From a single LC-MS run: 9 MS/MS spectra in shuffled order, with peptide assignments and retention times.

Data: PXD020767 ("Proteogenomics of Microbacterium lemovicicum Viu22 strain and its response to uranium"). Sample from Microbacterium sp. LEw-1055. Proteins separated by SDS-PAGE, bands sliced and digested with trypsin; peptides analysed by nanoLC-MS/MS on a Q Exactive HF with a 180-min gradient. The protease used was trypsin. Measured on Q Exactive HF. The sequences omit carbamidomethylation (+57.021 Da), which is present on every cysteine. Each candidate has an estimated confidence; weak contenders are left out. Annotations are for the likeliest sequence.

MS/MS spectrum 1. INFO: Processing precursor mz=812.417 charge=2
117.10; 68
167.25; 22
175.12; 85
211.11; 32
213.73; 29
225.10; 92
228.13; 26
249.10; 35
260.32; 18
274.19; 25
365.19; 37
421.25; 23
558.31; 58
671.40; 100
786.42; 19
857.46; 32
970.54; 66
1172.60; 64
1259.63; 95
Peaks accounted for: 175.12 y1 +R, 274.19 y2 +V, 421.25 y3 +F, 558.31 y4 +H, 671.40 y5 +I, 786.42 y6 +D, 857.46 y7 +A, 970.54 y8 +L, 1172.60 y10 +SD, 1259.63 y11 +S, 228.13 b2 +VQ, 365.19 b3 +H, 211.11 b2-NH3, 225.10 internal-HS
Proposed peptide: VQHSSDLADIHFVR
Probability: 99%
RT (min): 49.4

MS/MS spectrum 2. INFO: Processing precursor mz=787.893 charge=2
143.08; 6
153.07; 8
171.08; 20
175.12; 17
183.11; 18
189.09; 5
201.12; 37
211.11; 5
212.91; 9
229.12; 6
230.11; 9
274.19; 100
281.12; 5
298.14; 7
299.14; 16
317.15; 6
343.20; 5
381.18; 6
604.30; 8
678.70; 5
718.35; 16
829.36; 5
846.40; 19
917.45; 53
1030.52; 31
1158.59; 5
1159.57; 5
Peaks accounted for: 175.12 y1 +R, 274.19 y2 +V, 604.30 y6, 718.35 y7 +N, 846.40 y8 +Q, 917.45 y9 +A, 1030.52 y10 +L, 1158.59 y11 +Q, 229.12 b2 +EV, 211.11 b2-H2O, 298.14 b3-H2O, 201.12 a2, 171.08 internal-ST-H2O, 189.09 internal-ST, 230.11 internal-TQ, 299.14 internal-STQ-H2O, 317.15 internal-STQ
Proposed peptide: EVSTQLAQNASGDVR
Probability: 99%
RT (min): 42.3

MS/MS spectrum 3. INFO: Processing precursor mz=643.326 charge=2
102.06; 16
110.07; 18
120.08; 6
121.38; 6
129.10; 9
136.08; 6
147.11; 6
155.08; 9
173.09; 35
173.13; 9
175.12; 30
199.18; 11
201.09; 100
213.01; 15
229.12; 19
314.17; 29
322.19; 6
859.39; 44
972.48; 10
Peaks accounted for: 175.12 y1 +R, 322.19 y2 +F, 859.39 y7, 972.48 y8 +L, 201.09 b2 +AE, 314.17 b3 +L, 173.09 a2, 102.06 Imm-E, 120.08 Imm-F, 136.08 Imm-Y
Proposed peptide: AELLSEGYTFR
Probability: 99%
RT (min): 72.3

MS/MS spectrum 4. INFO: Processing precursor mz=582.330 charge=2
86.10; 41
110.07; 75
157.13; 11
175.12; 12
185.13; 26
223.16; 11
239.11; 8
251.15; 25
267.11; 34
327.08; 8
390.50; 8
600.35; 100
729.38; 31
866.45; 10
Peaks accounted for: 175.12 y1 +R, 600.35 y6, 729.38 y7 +E, 866.45 y8 +H, 185.13 b2 +LA, 157.13 a2, 223.16 internal-LH-CO, 239.11 internal-HE-CO, 251.15 internal-LH, 267.11 internal-HE, 86.10 Imm-L/I, 110.07 Imm-H
Proposed peptide: LALHEPSAVAR
Probability: 99%
RT (min): 34.8

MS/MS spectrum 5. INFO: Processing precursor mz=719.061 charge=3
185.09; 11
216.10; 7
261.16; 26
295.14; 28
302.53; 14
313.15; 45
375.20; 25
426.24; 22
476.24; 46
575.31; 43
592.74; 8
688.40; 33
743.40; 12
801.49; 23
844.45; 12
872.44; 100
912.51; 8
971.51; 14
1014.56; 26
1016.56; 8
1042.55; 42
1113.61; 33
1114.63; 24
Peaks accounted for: 261.16 y3 +GGK, 375.20 y4 +N, 476.24 y5 +T, 575.31 y6 +V, 688.40 y7 +I, 801.49 y8 +I, 1016.56 y10 +SQ, 1113.61 y11 +P, 743.40 b7, 872.44 b8 +E, 971.51 b9 +V, 1042.55 b10 +A, 912.51 y9-NH3, 844.45 a8, 185.09 internal-PS, 216.10 internal-SQ, 295.14 internal-PSQ-H2O, 313.15 internal-PSQ, 426.24 internal-PSQI
Proposed peptide: TLRDSGLEVAPSQIIVTNGGK
Probability: 99%
RT (min): 68.5

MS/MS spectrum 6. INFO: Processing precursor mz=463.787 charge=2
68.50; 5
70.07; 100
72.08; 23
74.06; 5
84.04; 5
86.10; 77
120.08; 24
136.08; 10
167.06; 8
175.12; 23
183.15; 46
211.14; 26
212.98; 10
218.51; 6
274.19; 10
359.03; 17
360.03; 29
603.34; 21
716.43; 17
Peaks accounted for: 175.12 y1 +R, 274.19 y2 +V, 603.34 y5 +VTE, 716.43 y6 +L, 211.14 b2 +LP, 183.15 a2, 70.07 Imm-P, 72.08 Imm-V, 74.06 Imm-T, 84.04 Imm-E-H2O, 86.10 Imm-L/I
Proposed peptide: LPLVTEVR
Probability: 99%
RT (min): 57.0

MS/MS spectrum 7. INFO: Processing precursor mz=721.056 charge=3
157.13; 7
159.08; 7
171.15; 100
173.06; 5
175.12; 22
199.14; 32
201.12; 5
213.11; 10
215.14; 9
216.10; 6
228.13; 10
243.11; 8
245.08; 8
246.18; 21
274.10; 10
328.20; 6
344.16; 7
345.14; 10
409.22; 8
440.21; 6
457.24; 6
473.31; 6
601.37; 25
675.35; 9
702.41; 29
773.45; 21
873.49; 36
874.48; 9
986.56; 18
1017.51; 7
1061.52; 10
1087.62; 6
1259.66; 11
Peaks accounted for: 246.18 y2 +VK, 473.31 y4 +NI, 601.37 y6 +GA, 702.41 y7 +T, 773.45 y8 +A, 1017.51 y10 +DE, 199.14 b2 +VV, 873.49 b7, 986.56 b8 +L, 1087.62 b9 +T, 1259.66 b11 +GD, 328.20 b3-H2O, 457.24 b4-H2O, 171.15 a2, 159.08 internal-TG, 173.06 internal-GD, 215.14 internal-LT, 228.13 internal-NI, 243.11 internal-GAN, 245.08 internal-DE, 274.10 internal-TGD, 344.16 internal-TGAN
Proposed peptide: VVFERLELTGDEATGANIVK
Probability: 99%
RT (min): 79.1

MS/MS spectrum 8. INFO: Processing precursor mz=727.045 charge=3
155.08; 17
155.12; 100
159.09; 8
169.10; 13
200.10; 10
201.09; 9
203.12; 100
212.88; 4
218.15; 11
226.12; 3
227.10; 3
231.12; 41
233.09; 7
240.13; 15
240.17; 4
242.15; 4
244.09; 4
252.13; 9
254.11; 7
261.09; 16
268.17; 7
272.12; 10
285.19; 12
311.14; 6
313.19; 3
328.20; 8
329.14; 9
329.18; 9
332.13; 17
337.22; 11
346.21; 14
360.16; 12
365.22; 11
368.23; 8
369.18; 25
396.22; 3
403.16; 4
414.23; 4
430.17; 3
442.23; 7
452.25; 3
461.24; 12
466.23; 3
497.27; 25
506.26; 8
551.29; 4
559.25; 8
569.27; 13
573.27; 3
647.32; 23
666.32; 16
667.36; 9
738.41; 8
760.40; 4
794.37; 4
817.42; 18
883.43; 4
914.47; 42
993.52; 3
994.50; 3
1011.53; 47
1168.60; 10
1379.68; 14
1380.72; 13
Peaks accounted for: 218.15 y2 +AK, 346.21 y3 +Q, 461.24 y4 +D, 647.32 y5 +W, 760.40 y6 +I, 817.42 y7 +G, 914.47 y8 +P, 1011.53 y9 +P, 506.26 y9++, 231.12 b2 +VM, 360.16 b3 +E, 559.25 b6 +AAG, 1168.60 b12, 328.20 y3-H2O, 329.18 y3-NH3, 993.52 y9-H2O, 994.50 y9-NH3, 203.12 a2, 155.08 internal-PG, 169.10 internal-PA, 200.10 internal-QA, 201.09 internal-EA, 227.10 internal-EP, 233.09 internal-ME-CO, 240.13 internal-PAA, 242.15 internal-AGI, 244.09 internal-DQ, 252.13 internal-PPG, 254.11 internal-EAA-H2O, 261.09 internal-ME, 268.17 internal-PGI, 272.12 internal-EAA, 313.19 internal-AAGI, 329.14 internal-EAAG, 332.13 internal-MEA, 365.22 internal-PPGI, 368.23 internal-KPAA, 369.18 internal-PAAE, 403.16 internal-MEAA, 430.17 internal-WDQ, 466.23 internal-PAAEP, 569.27 internal-PGIWD, 666.32 internal-PPGIWD, 159.09 Imm-W
Proposed peptide: VMEAAGIKPAAEPPGIWDQAK
Probability: 99%
RT (min): 69.6

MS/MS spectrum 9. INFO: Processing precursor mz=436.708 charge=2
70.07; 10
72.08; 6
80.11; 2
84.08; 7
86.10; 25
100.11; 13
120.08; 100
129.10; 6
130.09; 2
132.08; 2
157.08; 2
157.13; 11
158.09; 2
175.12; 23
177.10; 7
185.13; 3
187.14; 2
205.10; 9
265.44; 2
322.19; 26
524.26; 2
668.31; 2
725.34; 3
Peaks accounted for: 175.12 y1 +R, 524.26 y4 +AFM, 668.31 y6 +SG, 725.34 y7 +G, 205.10 b2 +FG, 158.09 y1-NH3, 177.10 a2, 120.08 Imm-F
Proposed peptide: FGSGAFMR
Probability: 99%
RT (min): 48.4